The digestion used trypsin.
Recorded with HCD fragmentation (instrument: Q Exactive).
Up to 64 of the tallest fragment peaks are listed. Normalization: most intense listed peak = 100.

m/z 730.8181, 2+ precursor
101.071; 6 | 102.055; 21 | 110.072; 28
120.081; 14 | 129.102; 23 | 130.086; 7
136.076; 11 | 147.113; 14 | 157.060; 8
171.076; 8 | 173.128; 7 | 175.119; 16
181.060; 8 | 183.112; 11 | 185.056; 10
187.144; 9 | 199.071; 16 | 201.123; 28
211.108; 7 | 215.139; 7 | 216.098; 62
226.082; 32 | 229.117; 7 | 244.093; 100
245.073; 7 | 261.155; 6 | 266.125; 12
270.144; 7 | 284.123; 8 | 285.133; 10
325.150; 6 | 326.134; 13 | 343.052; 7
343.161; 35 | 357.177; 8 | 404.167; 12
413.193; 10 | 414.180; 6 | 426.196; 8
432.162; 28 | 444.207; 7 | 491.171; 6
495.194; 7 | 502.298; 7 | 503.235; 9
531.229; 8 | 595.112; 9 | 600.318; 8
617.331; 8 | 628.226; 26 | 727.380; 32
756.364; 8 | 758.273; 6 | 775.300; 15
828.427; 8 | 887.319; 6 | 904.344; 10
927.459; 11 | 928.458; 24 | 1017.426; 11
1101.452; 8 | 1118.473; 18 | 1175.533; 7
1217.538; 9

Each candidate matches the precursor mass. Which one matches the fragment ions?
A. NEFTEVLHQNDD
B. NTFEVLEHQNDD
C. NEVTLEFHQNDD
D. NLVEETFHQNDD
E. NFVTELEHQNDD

NEVTLEFHQNDD (C). b and y ions that find a matching peak: 4 for A, 3 for B, 10 for C, 3 for D and 2 for E.

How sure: 0.99
Fragment matches:
* 491.171 = y4
* 628.226 = y5
* 775.300 = y6
* 904.344 = y7
* 1017.426 = y8
* 1118.473 = y9
* 1217.538 = y10
* 244.093 = b2
* 343.161 = b3
* 444.207 = b4
* 758.273 = y6-NH3
* 887.319 = y7-NH3
* 1101.452 = y9-NH3
* 226.082 = b2-H2O
* 325.150 = b3-H2O
* 326.134 = b3-NH3
* 426.196 = b4-H2O
* 216.098 = a2
* 173.128 = internal VT-CO
* 183.112 = internal VT-H2O
* 187.144 = internal TL-CO
* 201.123 = internal VT
* 211.108 = internal EV-H2O
* 215.139 = internal TL
* 229.117 = internal EV
* 266.125 = internal HQ
* 285.133 = internal FH
* 413.193 = internal FHQ
* 495.194 = internal HQND
* 101.071 = imm(Q)
* 102.055 = imm(E)
* 110.072 = imm(H)
* 120.081 = imm(F)